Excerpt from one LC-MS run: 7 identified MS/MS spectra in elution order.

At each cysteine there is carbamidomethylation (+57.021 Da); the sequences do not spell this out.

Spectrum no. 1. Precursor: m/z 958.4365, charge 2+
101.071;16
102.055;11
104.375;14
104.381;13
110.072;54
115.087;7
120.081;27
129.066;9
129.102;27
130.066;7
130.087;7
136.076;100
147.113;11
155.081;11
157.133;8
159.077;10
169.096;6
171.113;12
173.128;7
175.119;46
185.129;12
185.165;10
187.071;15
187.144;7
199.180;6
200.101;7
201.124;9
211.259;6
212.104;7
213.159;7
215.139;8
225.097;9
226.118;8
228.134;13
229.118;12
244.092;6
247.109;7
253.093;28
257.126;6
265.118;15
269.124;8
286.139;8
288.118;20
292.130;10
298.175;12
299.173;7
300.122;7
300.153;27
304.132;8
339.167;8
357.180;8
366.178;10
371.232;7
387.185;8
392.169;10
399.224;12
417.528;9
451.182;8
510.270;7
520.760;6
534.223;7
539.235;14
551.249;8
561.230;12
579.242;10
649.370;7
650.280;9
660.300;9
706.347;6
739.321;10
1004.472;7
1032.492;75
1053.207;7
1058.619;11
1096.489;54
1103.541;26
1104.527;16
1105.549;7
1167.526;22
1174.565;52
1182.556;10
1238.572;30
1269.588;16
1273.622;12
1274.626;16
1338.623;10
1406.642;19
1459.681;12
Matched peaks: 175.119 is y(1) +R | 392.169 is y(3) +GC | 539.235 is y(4) +F | 739.321 is y(6) +AE | 1096.489 is y(9) +PM[+15.9949]L | 1167.526 is y(10) +A | 1238.572 is y(11) +A | 129.066 is b(2) +GA | 292.130 is b(3) +Y | 579.242 is b(6) +TGE | 650.280 is y(5)-18 | 1032.492 is y(9)-64 | 1174.565 is y(11)-64 | 561.230 is b(6)-18 | 660.300 is b(7)-18 | 101.071 is a(2) | 551.249 is a(6) | 286.139 is int. GEV | 288.118 is int. TGE | 357.180 is int. GEVA | 387.185 is int. TGEV | 451.182 is int. YTGE | 102.055 is Imm-E | 120.081 is Imm-F | 136.076 is Imm-Y
Leading candidate: GAYTGEVAAPM[+15.9949]LAEFGCR (0.99)
Formula: C82H126N22O27S2
Precursor mass error: -1.0 ppm
Protein's organism: Bordetella bronchiseptica
Precursor neutral mass: 1914.858 Da
Order taken from the database: G1-A2, T4-E6, P10-L12, A13-E14, G16-C17

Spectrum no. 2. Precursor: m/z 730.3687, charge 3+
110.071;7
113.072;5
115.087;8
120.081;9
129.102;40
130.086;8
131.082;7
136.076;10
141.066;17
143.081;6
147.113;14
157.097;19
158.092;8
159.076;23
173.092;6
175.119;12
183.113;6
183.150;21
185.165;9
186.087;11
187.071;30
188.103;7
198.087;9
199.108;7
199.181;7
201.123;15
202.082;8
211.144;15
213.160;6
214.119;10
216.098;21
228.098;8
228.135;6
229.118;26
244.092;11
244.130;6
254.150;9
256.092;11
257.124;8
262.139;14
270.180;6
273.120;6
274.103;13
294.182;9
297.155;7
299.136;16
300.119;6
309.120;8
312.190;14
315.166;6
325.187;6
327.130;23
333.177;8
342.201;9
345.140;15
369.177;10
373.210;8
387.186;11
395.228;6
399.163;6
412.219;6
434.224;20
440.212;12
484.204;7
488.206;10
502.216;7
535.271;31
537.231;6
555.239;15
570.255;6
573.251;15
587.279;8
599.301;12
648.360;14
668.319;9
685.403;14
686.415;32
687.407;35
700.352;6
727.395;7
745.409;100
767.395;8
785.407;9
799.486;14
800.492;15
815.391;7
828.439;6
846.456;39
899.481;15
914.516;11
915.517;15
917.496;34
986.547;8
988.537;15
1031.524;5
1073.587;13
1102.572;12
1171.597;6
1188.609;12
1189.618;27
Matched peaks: 147.113 is y(1) +K | 262.139 is y(2) +D | 333.177 is y(3) +A | 434.224 is y(4) +T | 535.271 is y(5) +T | 648.360 is y(6) +L | 745.409 is y(7) +P | 373.210 is y(7)^2+ | 846.456 is y(8) +T | 917.496 is y(9) +A | 988.537 is y(10) +A | 1102.572 is y(11) +N | 1189.618 is y(12) +S | 187.071 is b(2) +AD | 244.092 is b(3) +G | 345.140 is b(4) +T | 573.251 is b(6) +LD | 785.407 is b(8) +IV | 129.102 is y(1)-18 | 130.086 is y(1)-17 | 244.130 is y(2)-18 | 315.166 is y(3)-18 | 727.395 is y(7)-18 | 828.439 is y(8)-18 | 899.481 is y(9)-18 | 1171.597 is y(12)-18 | 327.130 is b(4)-18 | 440.212 is b(5)-18 | 555.239 is b(6)-18 | 668.319 is b(7)-18 | 767.395 is b(8)-18 | 159.076 is a(2) | 216.098 is a(3) | 115.087 is int. AA-28 | 143.081 is int. AA | 158.092 is int. NA-28 | 173.092 is int. AT | 183.150 is int. PL-28 | 185.165 is int. IV-28 | 186.087 is int. NA | 199.108 is int. TP | 201.123 is int. LD-28 | 202.082 is int. SN | 211.144 is int. PL | 213.160 is int. IV | 214.119 is int. VN | 229.118 is int. LD | 256.092 is int. DGT-18 | 257.124 is int. NAA | 273.120 is int. SNA | 274.103 is int. DGT | 294.182 is int. TPL-18 | 312.190 is int. TPL | 342.201 is int. LDI | 387.186 is int. DGTL | 599.301 is int. PLTTAD
Leading candidate: ADGTLDIVNTSNAATPLTTADK (0.99)
Formula: C91H153N25O37
Precursor mass error: -0.8 ppm
Protein's organism: Bordetella bronchiseptica
Precursor neutral mass: 2188.084 Da
Order taken from the database: A1-D2, L5-D6, I7-V8, N9-T10

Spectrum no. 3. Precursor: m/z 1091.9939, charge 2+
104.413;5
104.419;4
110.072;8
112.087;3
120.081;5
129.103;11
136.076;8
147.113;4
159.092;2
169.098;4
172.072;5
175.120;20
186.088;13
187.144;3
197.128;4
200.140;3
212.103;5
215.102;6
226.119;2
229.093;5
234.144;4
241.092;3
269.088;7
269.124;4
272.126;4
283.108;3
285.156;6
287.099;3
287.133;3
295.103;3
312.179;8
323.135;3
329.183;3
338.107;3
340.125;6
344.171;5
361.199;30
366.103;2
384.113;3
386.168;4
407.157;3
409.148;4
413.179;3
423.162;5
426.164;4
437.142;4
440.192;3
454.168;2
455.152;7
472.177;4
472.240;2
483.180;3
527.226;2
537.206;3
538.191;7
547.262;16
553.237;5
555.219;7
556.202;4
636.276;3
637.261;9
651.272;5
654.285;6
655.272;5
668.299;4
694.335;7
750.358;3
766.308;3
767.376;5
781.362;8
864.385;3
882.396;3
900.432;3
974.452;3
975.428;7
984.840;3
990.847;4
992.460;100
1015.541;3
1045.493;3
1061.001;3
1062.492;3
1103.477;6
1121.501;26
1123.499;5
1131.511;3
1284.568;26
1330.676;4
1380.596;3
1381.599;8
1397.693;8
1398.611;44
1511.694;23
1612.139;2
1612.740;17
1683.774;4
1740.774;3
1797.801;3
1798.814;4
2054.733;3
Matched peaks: 175.120 is y(1) +R | 361.199 is y(2) +W | 547.262 is y(4) +GE | 694.335 is y(5) +F | 781.362 is y(6) +S | 992.460 is y(8) +PN | 1121.501 is y(9) +E | 1284.568 is y(10) +Y | 1398.611 is y(11) +N | 1511.694 is y(12) +L | 1612.740 is y(13) +T | 1683.774 is y(14) +A | 215.102 is b(2) +VD | 272.126 is b(3) +G | 386.168 is b(4) +N | 1062.492 is b(11) | 344.171 is y(2)-17 | 974.452 is y(8)-18 | 975.428 is y(8)-17 | 1380.596 is y(11)-18 | 1381.599 is y(11)-17 | 426.164 is b(5)-17 | 483.180 is b(6)-17 | 553.237 is b(7)-18 | 654.285 is b(8)-18 | 655.272 is b(8)-17 | 767.376 is b(9)-18 | 882.396 is b(10)-17 | 172.072 is int. GN | 186.088 is int. GGA | 212.103 is int. PN | 229.093 is int. GNG | 287.099 is int. DGN | 287.133 is int. GGAT | 329.183 is int. TLN | 407.157 is int. NYE | 112.087 is Imm-R-17 | 120.081 is Imm-F | 136.076 is Imm-Y | 159.092 is Imm-W
Leading candidate: VDGNGGATLNYEPNSFGEWR (0.99)
Formula: C95H135N27O33
Precursor mass error: +0.8 ppm
Protein's organism: Bordetella bronchiseptica
Precursor neutral mass: 2181.973 Da
Order taken from the database: V1-D2, P13-N14, G17-E18

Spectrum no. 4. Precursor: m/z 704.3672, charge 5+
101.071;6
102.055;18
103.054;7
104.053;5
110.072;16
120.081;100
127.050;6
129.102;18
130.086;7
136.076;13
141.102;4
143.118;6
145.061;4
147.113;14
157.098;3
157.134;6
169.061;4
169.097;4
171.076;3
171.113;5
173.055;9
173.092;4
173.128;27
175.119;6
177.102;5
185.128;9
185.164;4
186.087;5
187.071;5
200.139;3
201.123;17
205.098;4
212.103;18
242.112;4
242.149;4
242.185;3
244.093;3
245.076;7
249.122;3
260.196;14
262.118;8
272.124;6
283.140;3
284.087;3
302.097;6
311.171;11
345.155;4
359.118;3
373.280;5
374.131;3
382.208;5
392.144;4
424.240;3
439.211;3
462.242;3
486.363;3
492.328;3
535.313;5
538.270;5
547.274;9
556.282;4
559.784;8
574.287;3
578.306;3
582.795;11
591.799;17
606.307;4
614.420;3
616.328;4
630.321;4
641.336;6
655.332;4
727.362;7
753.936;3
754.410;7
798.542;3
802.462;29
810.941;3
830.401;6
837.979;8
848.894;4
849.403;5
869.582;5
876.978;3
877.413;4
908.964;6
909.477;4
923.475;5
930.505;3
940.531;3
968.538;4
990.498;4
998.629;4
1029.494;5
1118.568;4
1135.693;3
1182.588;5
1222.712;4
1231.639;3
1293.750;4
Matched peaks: 147.113 is y(1) +K | 260.196 is y(2) +L | 373.280 is y(3) +I | 486.363 is y(4) +L | 614.420 is y(5) +Q | 798.542 is y(7) +AI | 869.582 is y(8) +A | 998.629 is y(9) +E | 1135.693 is y(10) +H | 1222.712 is y(11) +S | 1293.750 is y(12) +A | 753.936 is y(14)^2+ +NV | 802.462 is y(15)^2+ +P | 535.313 is y(15)^3+ | 837.979 is y(16)^2+ +A | 968.538 is y(19)^2+ +GGF | 242.185 is b(2) +KL | 492.328 is b(4) +IH | 923.475 is b(8) | 462.242 is b(8)^2+ | 556.282 is b(10)^2+ +ST | 1182.588 is b(11) +A | 591.799 is b(11)^2+ | 641.336 is b(12)^2+ +V | 727.362 is b(14)^2+ +GD | 848.894 is b(17)^2+ +EGG | 129.102 is y(1)-18 | 130.086 is y(1)-17 | 547.274 is b(10)-18^2+ | 582.795 is b(11)-18^2+ | 141.102 is int. AP-28 | 143.118 is int. AV-28 | 145.061 is int. GD-28 | 157.098 is int. VG | 157.134 is int. AI-28 | 169.061 is int. EG-18 | 169.097 is int. AP | 171.113 is int. AV | 173.055 is int. GD | 173.092 is int. TA | 177.102 is int. GF-28 | 185.128 is int. AI | 186.087 is int. QG | 187.071 is int. EG | 205.098 is int. GF | 212.103 is int. PN | 242.149 is int. IQ | 244.093 is int. DQ | 245.076 is int. DE | 262.118 is int. GGF | 272.124 is int. VGD | 283.140 is int. APN | 284.087 is int. GDE-18 | 302.097 is int. GDE | 311.171 is int. PNV | 359.118 is int. GDEG | 382.208 is int. APNV | 101.071 is Imm-Q | 102.055 is Imm-E | 104.053 is Imm-M | 110.072 is Imm-H | 120.081 is Imm-F | 849.403 is b(17)^2+ isotope
Leading candidate: KLIHDQGMSTAVGDEGGFAPNVASHEAAIQLILK (0.99)
Formula: C154H249N43O49S
Precursor mass error: -1.1 ppm
Protein's organism: Bordetella bronchiseptica
Precursor neutral mass: 3516.800 Da
Order taken from the database: K1-L2, I3-H4, D5-M8, S9-T10, G13-D14, N21-V22, A28-I29

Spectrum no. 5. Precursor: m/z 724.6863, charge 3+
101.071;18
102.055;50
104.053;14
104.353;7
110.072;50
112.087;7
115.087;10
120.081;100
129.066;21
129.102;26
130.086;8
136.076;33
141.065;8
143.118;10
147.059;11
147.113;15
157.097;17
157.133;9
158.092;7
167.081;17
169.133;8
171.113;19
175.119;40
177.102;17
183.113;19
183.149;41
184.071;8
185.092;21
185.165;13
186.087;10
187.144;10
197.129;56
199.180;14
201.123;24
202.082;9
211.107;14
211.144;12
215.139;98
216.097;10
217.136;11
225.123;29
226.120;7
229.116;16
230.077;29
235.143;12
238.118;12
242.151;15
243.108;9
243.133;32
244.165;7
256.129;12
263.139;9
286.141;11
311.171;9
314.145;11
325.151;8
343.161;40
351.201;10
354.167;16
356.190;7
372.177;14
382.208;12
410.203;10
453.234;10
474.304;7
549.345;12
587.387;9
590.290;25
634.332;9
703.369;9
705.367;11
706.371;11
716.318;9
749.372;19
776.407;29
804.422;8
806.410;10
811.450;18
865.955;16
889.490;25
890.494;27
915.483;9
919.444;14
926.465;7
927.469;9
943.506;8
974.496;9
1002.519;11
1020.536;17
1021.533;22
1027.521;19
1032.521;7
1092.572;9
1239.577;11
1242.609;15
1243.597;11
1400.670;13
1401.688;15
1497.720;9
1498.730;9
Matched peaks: 147.113 is y(1) +K | 549.345 is y(4) +FVR | 811.450 is y(6) +FD | 926.465 is y(7) +D | 1027.521 is y(8) +T | 1242.609 is y(10) +SQ | 1400.670 is y(12) +SA | 1497.720 is y(13) +P | 749.372 is y(13)^2+ | 243.133 is b(2) +EI | 372.177 is b(3) +E | 129.102 is y(1)-18 | 130.086 is y(1)-17 | 225.123 is b(2)-18 | 354.167 is b(3)-18 | 453.234 is b(4)-18 | 102.055 is a(1) | 215.139 is a(2) | 238.118 is int. PSA-18 | 256.129 is int. PSA | 286.141 is int. EVG | 343.161 is int. PSAS | 101.071 is Imm-Q | 112.087 is Imm-R-17 | 120.081 is Imm-F | 927.469 is y(7) isotope | 1498.730 is y(13) isotope
Leading candidate: EIEVGFPSASQTDFDFVRK (0.90)
Formula: C98H146N24O32
Precursor mass error: -7.6 ppm
Protein's organism: Bordetella bronchiseptica
Precursor neutral mass: 2171.037 Da
Order taken from the database: E1-I2, V4-F6, S8-A9, S10-Q11, F14-D15, F16-R18
Probably co-isolated: LGANAMLAASMAVAR [z=2] - 171.113 is b(2) | 175.119 is y(1) | 242.151 is b(3) | 356.190 is b(4) | 634.332 is y(6) | 705.367 is y(7) | 776.407 is y(8) | 889.490 is y(9) | 1020.536 is y(10)

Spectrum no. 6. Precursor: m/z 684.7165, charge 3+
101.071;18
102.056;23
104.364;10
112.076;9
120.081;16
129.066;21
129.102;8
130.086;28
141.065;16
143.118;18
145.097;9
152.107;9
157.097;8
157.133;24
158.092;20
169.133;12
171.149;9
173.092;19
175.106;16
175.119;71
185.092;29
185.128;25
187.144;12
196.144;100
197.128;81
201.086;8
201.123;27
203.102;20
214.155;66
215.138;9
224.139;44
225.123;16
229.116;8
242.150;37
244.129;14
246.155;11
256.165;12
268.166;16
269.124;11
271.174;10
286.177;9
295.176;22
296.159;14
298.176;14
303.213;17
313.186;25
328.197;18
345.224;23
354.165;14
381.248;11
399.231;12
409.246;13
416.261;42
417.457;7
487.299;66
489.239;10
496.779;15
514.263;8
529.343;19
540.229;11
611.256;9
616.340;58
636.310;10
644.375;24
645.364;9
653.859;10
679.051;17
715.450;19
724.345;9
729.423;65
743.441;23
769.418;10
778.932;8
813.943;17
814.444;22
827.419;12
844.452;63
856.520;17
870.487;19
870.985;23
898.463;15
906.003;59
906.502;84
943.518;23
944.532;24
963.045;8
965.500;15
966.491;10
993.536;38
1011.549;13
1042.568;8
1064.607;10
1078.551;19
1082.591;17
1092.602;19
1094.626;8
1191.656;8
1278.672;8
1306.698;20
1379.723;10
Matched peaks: 175.119 is y(1) +R | 345.224 is y(3) +GI | 416.261 is y(4) +A | 487.299 is y(5) +A | 616.340 is y(6) +E | 729.423 is y(7) +L | 844.452 is y(8) +D | 943.518 is y(9) +V | 813.943 is y(15)^2+ | 870.487 is y(16)^2+ +L | 906.003 is y(17)^2+ +A | 242.150 is b(2) +QL | 313.186 is b(3) +A | 158.092 is y(1)-17 | 271.174 is y(2)-17 | 328.197 is y(3)-17 | 399.231 is y(4)-17 | 827.419 is y(8)-17 | 769.418 is y(14)-18^2+ | 224.139 is b(2)-18 | 225.123 is b(2)-17 | 295.176 is b(3)-18 | 296.159 is b(3)-17 | 409.246 is b(4)-17 | 993.536 is b(9)-17 | 496.779 is b(9)-18^2+ | 1092.602 is b(10)-17 | 1306.698 is b(12)-17 | 653.859 is b(12)-17^2+ | 101.071 is a(1) | 214.155 is a(2) | 129.066 is int. AG | 157.133 is int. LA-28 | 173.092 is int. EA-28 | 185.128 is int. LA | 201.086 is int. EA | 201.123 is int. EV-28 | 229.116 is int. EV | 256.165 is int. ALA | 514.263 is int. LRDE | 102.056 is Imm-E | 814.444 is y(15)^2+ isotope | 870.985 is y(16)^2+ isotope | 906.502 is y(17)^2+ isotope
Leading candidate: QLALALRDEVVDLEAAGIR (0.99)
Formula: C89H154N26O29
Precursor mass error: -4.8 ppm
Protein's organism: Bordetella bronchiseptica
Precursor neutral mass: 2051.128 Da
Order taken from the database: Q1-L2, A5-V10, G17-I18

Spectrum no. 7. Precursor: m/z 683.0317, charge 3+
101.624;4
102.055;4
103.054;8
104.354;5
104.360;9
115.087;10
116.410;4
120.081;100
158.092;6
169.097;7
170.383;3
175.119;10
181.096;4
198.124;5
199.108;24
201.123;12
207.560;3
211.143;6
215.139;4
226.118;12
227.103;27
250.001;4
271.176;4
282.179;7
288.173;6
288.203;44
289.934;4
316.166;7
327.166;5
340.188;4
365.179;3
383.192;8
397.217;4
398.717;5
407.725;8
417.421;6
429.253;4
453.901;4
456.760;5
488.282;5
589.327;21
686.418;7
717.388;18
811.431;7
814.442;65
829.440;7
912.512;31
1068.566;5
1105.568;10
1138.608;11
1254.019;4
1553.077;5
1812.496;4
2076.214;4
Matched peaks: 175.119 is y(1) +R | 288.203 is y(2) +I | 488.282 is y(4) +AE | 589.327 is y(5) +T | 717.388 is y(6) +Q | 814.442 is y(7) +P | 407.725 is y(7)^2+ | 1105.568 is y(10) +GSF | 211.143 is b(2) +LP | 282.179 is b(3) +A | 429.253 is b(4) +F | 829.440 is b(8) | 158.092 is y(1)-17 | 271.176 is y(2)-17 | 398.717 is y(7)-18^2+ | 811.431 is b(8)-18 | 1068.566 is b(11)-18 | 169.097 is int. PA | 181.096 is int. PT-18 | 198.124 is int. PQ-28 | 199.108 is int. PT | 215.139 is int. TI | 226.118 is int. PQ | 316.166 is int. PAF | 327.166 is int. PQT | 102.055 is Imm-E | 120.081 is Imm-F
Leading candidate: LPAFPTTTIGSFPQTAEIR (0.99)
Formula: C94H147N23O28
Precursor mass error: -2.6 ppm
Protein's organism: Bordetella bronchiseptica
Precursor neutral mass: 2046.073 Da
Order taken from the database: L1-P2, P5-T8, G10-F12, A16-E17

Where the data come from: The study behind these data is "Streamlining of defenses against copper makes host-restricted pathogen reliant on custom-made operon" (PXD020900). The sample under study is from Bordetella bronchiseptica. The sample: material: cells; medium: Stainer-Scholte medium. Peptides were produced with trypsin as the protease. The peptides were measured on Q Exactive.